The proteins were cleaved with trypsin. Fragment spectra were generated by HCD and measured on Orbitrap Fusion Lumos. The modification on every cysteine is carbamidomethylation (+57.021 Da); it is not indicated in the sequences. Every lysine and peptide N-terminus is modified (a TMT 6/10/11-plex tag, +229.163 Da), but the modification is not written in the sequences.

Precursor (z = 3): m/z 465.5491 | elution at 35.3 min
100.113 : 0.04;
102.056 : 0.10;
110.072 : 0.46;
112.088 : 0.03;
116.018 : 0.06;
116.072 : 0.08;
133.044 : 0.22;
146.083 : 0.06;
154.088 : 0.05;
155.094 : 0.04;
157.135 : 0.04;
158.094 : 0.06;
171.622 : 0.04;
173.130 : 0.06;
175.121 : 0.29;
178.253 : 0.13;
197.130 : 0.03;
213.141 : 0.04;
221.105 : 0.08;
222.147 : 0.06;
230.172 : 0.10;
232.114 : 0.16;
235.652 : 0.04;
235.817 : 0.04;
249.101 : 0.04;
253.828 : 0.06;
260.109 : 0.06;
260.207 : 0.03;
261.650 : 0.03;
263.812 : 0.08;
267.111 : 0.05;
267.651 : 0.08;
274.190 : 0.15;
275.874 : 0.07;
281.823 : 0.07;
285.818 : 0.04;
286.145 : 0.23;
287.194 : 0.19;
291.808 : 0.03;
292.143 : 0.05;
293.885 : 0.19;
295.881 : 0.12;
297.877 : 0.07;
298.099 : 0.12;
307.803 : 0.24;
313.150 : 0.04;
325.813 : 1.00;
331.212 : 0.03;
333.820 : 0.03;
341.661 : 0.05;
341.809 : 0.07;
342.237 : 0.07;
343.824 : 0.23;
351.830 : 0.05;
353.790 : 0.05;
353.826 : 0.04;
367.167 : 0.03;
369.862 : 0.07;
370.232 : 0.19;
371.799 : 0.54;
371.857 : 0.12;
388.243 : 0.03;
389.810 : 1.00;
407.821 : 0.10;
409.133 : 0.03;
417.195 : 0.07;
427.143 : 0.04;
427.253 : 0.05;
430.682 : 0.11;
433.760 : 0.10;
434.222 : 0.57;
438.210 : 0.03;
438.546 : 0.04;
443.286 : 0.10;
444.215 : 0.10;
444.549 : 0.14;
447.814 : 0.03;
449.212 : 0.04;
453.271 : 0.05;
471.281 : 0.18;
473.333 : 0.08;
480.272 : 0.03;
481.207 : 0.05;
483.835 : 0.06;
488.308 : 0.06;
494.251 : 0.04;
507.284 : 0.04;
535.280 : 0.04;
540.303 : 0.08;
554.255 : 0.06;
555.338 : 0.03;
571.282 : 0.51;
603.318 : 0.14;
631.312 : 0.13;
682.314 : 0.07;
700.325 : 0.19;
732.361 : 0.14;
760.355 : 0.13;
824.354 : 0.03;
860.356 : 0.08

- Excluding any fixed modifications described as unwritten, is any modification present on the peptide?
  Yes, the peptide bears oxidation on M2.

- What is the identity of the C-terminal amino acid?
  Arginine [R].

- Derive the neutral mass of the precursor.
  M = (m/z − 1.00728) × 3 = 1393.625 Da.

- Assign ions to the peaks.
  y1 +R = 175.121; y2 +V = 274.190; y4 +HC = 571.282; y4++ = 286.145; y5 +E = 700.325; y6 +C = 860.356; y6++ = 430.682; b1 +G = 287.194; b3 +M[Oxidation]T = 535.280; b5 +CE = 824.354; b6++ +H = 481.207; y1-NH3 = 158.094; y3-NH3 = 417.195; y4-NH3 = 554.255; y5-H2O = 682.314; y5-H2O++ = 341.661; b2-CH4SO = 370.232; b3-CH4SO = 471.281; b4-CH4SO = 631.312; b5-CH4SO = 760.355; a3 = 507.284; precursor-CH4SO+++ = 444.215; int CEH-H2O = 409.133; int CEH = 427.143; imm E = 102.056; imm H = 110.072; imm R-NH3 = 112.088; imm C(cam) = 133.044; cleaved tag = 230.172; precursor-CH4SO+++ M+1 = 444.549

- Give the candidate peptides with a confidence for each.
  GM[Oxidation]TCEHCVR [near certain]